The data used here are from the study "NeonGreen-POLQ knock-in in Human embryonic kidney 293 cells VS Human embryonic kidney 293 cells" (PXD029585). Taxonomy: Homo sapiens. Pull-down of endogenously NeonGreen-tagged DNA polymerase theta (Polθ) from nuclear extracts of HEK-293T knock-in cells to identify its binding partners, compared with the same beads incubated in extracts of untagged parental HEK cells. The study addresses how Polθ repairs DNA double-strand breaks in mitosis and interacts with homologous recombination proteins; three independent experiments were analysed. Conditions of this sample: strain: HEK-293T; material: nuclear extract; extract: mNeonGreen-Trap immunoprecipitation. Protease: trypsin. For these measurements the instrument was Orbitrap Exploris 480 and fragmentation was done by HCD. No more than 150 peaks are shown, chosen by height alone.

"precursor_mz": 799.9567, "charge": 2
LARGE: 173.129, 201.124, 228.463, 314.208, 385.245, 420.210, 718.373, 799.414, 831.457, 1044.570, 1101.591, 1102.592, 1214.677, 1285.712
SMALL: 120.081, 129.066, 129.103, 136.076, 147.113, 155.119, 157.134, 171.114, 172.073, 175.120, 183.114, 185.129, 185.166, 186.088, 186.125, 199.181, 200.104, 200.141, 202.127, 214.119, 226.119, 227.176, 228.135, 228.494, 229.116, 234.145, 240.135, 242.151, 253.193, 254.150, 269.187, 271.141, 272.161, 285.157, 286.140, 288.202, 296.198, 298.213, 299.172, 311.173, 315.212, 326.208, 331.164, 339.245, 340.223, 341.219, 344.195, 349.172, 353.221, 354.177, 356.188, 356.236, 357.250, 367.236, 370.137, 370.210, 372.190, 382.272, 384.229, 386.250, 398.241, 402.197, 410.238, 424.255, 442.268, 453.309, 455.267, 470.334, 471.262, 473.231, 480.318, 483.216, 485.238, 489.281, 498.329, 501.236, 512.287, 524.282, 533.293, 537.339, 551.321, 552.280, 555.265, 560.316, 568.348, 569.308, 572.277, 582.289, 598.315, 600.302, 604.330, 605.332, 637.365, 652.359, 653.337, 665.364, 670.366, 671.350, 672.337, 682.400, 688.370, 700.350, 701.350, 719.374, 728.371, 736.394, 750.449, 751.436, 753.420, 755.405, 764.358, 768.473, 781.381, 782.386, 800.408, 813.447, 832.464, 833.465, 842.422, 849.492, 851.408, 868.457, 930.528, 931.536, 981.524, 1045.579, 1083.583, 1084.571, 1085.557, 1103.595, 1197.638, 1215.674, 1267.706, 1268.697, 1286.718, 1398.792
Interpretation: SLLALGNVINALADSK [99%]
Modified residues: none | Formula: C70H123N19O23 | Mass error: -3.2 ppm | Bonds covered: 14 of 15 | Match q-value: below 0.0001 | From protein: Kinesin-like protein KIF18A (KIF18A, Q8NI77) | Location: 284-299 | Precursor neutral mass: 1597.899 Da | Stretches of unproven order: S1-L2
Annotated peaks: 147.113 -> y1 +K, 234.145 -> y2 +S, 349.172 -> y3 +D, 420.210 -> y4 +A, 533.293 -> y5 +L, 604.330 -> y6 +A, 718.373 -> y7 +N, 831.457 -> y8 +I, 930.528 -> y9 +V, 1044.570 -> y10 +N, 1101.591 -> y11 +G, 1214.677 -> y12 +L, 1285.712 -> y13 +A, 1398.792 -> y14 +L, 201.124 -> b2 +SL, 314.208 -> b3 +L, 385.245 -> b4 +A, 498.329 -> b5 +L, 129.103 -> y1-H2O, 331.164 -> y3-H2O, 402.197 -> y4-H2O, 701.350 -> y7-NH3, 813.447 -> y8-H2O, 1083.583 -> y11-H2O, 1084.571 -> y11-NH3, 1197.638 -> y12-NH3, 1267.706 -> y13-H2O, 1268.697 -> y13-NH3, 183.114 -> b2-H2O, 296.198 -> b3-H2O, 367.236 -> b4-H2O, 480.318 -> b5-H2O, 537.339 -> b6-H2O, 750.449 -> b8-H2O, 751.436 -> b8-NH3, 173.129 -> a2, 357.250 -> a4, 470.334 -> a5, 157.134 -> int. LA-CO, 171.114 -> int. LG, 172.073 -> int. GN, 185.129 -> int. LA, 186.088 -> int. NA, 186.125 -> int. NV-CO, 199.181 -> int. LL-CO, 200.141 -> int. IN-CO, 214.119 -> int. NV, 227.176 -> int. LL, 228.135 -> int. IN, 242.151 -> int. ALG, 271.141 -> int. GNV, 285.157 -> int. LGN, 298.213 -> int. LLA, 299.172 -> int. INA, 370.210 -> int. NALA, 398.241 -> int. VINA, 202.127 -> b2 13C, 315.212 -> b3 13C, 386.250 -> b4 13C, 605.332 -> y6 13C, 719.374 -> y7 13C, 832.464 -> y8 13C, 833.465 -> y8 13C2, 931.536 -> y9 13C, 1045.579 -> y10 13C, 1102.592 -> y11 13C, 1103.595 -> y11 13C2, 1215.674 -> y12 13C, 1286.718 -> y13 13C